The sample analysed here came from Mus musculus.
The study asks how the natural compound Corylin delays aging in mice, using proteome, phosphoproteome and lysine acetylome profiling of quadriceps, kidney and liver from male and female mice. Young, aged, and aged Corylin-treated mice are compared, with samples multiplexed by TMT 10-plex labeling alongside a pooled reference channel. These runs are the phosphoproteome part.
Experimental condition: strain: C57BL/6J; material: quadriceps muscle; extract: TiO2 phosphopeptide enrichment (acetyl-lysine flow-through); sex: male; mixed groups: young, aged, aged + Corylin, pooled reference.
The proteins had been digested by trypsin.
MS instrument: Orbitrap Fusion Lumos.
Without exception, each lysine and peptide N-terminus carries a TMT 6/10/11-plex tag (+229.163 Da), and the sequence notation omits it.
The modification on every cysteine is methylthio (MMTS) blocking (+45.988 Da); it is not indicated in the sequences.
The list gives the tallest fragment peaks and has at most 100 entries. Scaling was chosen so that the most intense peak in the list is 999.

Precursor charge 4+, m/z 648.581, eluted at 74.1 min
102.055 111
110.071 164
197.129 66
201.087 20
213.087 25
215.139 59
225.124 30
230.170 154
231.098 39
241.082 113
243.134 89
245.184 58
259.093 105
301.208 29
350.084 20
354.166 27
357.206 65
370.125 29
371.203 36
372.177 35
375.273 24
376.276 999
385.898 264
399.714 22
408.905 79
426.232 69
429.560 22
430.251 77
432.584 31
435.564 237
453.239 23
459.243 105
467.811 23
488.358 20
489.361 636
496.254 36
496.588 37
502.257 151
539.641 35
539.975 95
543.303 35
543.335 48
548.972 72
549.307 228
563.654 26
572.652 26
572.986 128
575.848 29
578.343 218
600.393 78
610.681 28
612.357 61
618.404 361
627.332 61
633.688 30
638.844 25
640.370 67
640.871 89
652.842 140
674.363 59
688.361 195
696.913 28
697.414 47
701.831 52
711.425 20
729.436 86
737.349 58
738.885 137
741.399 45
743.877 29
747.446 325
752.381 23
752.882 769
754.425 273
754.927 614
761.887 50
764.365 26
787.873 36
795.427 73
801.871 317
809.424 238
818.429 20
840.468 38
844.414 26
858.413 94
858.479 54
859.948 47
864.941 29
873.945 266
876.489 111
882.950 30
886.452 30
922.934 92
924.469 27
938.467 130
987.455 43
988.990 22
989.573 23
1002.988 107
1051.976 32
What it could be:
* AELS(+79.97)EGKCAELEEELK [99%]
Chemical formula: C99[13C]12H187N21[15N]3O39PS2
Calculated monoisotopic mass: 2590.2880 Da
Backbone bonds with an ion: 12 of 15
Source protein: Tropomyosin alpha-1 chain (Tpm1, P58771)
Protein's organism: Mus musculus
Neutral mass: 2590.295 Da
Explained peaks: {"376.28": "y1+", "489.36": "y2+", "245.18": "y2++", "618.40": "y3+", "747.45": "y4+", "876.49": "y5+", "989.57": "y6+", "764.37": "y15+++", "301.21": "b1+", "430.25": "b2+", "543.34": "b3+", "627.33": "b7++", "701.83": "b8++", "737.35": "b9++", "801.87": "b10++", "858.41": "b11++", "922.93": "b12++", "987.46": "b13++", "1051.98": "b14++", "600.39": "y3-H2O+", "729.44": "y4-H2O+", "858.48": "y5-H2O+", "612.36": "b4-H3PO4+", "741.40": "b5-H3PO4+", "578.34": "b7-H3PO4++", "652.84": "b8-H3PO4++", "688.36": "b9-H3PO4++", "752.88": "b10-H3PO4++", "809.42": "b11-H3PO4++", "873.95": "b12-H3PO4++", "938.47": "b13-H3PO4++", "1002.99": "b14-H3PO4++", "201.09": "int AE", "215.14": "int EL-CO", "225.12": "int EL-H2O", "231.10": "int EE-CO", "241.08": "int EE-H2O", "243.13": "int EL", "259.09": "int EE", "350.08": "int CAE", "354.17": "int ELE-H2O", "372.18": "int ELE", "102.06": "imm(E)", "230.17": "intact tag"}